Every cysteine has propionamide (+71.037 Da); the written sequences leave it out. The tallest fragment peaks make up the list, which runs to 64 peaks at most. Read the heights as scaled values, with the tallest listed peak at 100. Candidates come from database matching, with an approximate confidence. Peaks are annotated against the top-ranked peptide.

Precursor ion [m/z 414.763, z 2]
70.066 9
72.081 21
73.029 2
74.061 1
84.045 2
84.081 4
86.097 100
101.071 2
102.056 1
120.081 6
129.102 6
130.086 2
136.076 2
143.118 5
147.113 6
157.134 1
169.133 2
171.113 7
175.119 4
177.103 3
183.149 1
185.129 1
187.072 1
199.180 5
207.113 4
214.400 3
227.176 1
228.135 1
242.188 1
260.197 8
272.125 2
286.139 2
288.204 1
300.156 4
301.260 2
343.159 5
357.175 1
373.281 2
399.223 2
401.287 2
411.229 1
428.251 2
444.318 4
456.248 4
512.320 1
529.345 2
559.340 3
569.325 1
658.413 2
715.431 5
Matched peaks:
| m/z | ion |
|---|---|
| 147.11 | y1 |
| 260.20 | y2 |
| 373.28 | y3 |
| 559.34 | y5 |
| 658.41 | y6 |
| 171.11 | b2 |
| 456.25 | b5 |
| 569.33 | b6 |
| 129.10 | y1-18 |
| 130.09 | y1-17 |
| 143.12 | a2 |
| 242.19 | a3 |
| 428.25 | a5 |
| 187.07 | internal AD |
| 199.18 | internal LI-28 |
| 227.18 | internal LI |
| 286.14 | internal VAD |
| 300.16 | internal ADL |
| 399.22 | internal VADL |
| 72.08 | imm. V |
| 84.08 | imm. K-17 |
| 86.10 | imm. L/I |
Assignment: AVVADLIK (fairly high)
Modified residues: none | Theoretical neutral mass: 827.5117 Da | Matched intensity: 72% | Bond coverage: 5 of 7 | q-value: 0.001 | Observed mass: 827.511 Da

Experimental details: Experimental condition: method: Q Exactive HF. Digest: trypsin. The fragmentation method was HCD.